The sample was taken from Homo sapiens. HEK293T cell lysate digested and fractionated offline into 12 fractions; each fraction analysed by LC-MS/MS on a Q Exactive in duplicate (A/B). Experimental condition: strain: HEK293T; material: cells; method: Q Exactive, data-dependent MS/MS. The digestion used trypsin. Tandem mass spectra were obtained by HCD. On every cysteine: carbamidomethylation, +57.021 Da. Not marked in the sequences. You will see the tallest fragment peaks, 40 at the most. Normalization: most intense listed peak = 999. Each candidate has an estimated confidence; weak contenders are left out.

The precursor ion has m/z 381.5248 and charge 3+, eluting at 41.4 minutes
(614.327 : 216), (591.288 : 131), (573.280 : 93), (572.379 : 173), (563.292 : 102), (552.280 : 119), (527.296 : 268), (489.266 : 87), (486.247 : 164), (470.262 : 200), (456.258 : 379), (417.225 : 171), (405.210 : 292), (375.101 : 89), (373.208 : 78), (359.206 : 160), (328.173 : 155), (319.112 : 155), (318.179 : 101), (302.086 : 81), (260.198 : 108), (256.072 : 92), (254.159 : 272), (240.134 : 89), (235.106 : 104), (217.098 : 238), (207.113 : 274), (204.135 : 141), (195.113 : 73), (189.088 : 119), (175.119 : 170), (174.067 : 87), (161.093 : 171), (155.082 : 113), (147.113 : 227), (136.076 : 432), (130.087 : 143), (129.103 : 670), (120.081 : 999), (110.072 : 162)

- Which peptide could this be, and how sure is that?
  #1 RPYSSFSNGK	99%

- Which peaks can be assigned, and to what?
  120.081 [imm. F], 129.103 [y1-H2O+], 136.076 [imm. Y], 405.210 [y4+], 207.113 [internal SF-CO], 254.159 [b2+], 217.098 [internal SF-H2O], 147.113 [y1+], 417.225 [b3+], 486.247 [b4-H2O+], 130.087 [y1-NH3+], 204.135 [y2+], 591.288 [b5+], 552.280 [y5+], 235.106 [internal SF], 563.292 [a5+], 318.179 [y3+], 573.280 [b5-H2O+]

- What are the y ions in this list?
  y1, y2, y3, y4 and y5.

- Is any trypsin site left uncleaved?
  No site was missed.

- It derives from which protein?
  Chromodomain-helicase-DNA-binding protein 1 (CHD1, O14646), residues 1574 to 1583.